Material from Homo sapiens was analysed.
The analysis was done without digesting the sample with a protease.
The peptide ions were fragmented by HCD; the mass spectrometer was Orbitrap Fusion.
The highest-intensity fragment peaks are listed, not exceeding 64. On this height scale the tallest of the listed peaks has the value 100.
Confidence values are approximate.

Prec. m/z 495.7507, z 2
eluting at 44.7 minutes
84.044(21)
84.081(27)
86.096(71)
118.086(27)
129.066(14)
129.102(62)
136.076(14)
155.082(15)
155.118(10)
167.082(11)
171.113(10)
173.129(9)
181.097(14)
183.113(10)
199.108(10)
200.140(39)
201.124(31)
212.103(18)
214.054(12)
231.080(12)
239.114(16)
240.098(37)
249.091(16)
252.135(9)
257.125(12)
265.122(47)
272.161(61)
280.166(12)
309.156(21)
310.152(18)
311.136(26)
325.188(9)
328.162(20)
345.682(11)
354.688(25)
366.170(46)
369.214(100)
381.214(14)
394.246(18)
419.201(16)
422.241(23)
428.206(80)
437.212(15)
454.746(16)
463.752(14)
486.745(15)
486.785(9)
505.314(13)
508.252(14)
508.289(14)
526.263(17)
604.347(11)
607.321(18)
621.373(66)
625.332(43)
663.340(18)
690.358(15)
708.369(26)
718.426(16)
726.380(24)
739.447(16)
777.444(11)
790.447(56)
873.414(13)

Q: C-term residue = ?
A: Valine, symbol V.

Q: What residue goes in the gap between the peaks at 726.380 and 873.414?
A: Observed 147.034, residue mass 147.035, matched to methionine (M) with oxidation.

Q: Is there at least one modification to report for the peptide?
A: Yes, oxidation on M8.

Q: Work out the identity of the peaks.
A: 118.086 is y1 +V | 265.122 is y2 +M[+15.9949] | 366.170 is y3 +T | 663.340 is y6 +PTV | 257.125 is b2 +QQ | 328.162 is b3 +A | 526.263 is b5 +PT | 625.332 is b6 +V | 726.380 is b7 +T | 873.414 is b8 +M[+15.9949] | 201.124 is y2-CH4SO | 239.114 is b2-H2O | 240.098 is b2-NH3 | 310.152 is b3-H2O | 311.136 is b3-NH3 | 508.252 is b5-H2O | 607.321 is b6-H2O | 708.369 is b7-H2O | 463.752 is precursor-CH4SO++ | 486.745 is precursor-H2O++ | 369.214 is internal-APTV | 84.044 is Imm-Q-NH3

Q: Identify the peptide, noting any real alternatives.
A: {"QQAPTVTM[+15.9949]V": "99%"}

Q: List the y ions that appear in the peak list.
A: y1, y2, y3 and y6.